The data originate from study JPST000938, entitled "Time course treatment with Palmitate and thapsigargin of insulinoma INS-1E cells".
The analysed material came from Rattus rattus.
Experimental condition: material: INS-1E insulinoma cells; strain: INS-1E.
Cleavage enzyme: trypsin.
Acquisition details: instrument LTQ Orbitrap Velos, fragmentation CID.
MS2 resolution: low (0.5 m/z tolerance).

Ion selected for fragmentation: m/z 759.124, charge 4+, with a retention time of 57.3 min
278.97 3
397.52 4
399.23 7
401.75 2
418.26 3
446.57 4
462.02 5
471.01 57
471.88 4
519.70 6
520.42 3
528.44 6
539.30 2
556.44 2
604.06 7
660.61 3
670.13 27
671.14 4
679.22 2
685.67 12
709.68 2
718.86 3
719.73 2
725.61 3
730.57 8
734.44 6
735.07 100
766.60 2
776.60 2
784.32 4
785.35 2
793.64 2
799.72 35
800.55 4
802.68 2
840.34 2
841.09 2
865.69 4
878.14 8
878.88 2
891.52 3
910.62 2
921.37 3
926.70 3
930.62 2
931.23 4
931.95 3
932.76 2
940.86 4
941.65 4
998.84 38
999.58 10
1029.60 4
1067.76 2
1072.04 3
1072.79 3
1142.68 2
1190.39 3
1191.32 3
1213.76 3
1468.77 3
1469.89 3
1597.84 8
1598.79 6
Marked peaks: 418.26 b_1; 471.01 y_8-H3PO4 2+; 519.70 y_8 2+; 528.44 y_9-H3PO4 2+; 556.44 y_4; 670.13 y_11 2+ or y_12-H3PO4 2+; 685.67 b_8 2+; 718.86 y_12 2+; 734.44 y_13-H3PO4 2+; 735.07 precursor-H3PO4 4+; 793.64 y_7-H3PO4; 799.72 b_10 2+; 865.69 y_15-H3PO4 2+; 891.52 y_7; 998.84 b_14 2+; 1067.76 y_18-H3PO4 2+; 1072.04 b_15 2+; 1468.77 b_9; 1469.89 b_9 M+1; 1597.84 b_10; 1598.79 b_10 M+1
Possible sequences: {"[+304.2054]-LIRDFQEYVEPGEDFPAS[+79.9663]PQRR": "95%"}
Mods: an iTRAQ 8-plex tag on the N-terminus and phosphorylation on S18 | Calculated monoisotopic mass: 3032.4700 Da | Explained intensity: 69% | Bonds covered: 7 of 21 | Source protein: Cytoplasmic dynein 1 light intermediate chain 1 (Dync1li1, Q9QXU8) | Precursor neutral mass: 3032.467 Da | Residues the ladder does not order: I2-Y8, P11-D14, P16-S18, P19-R22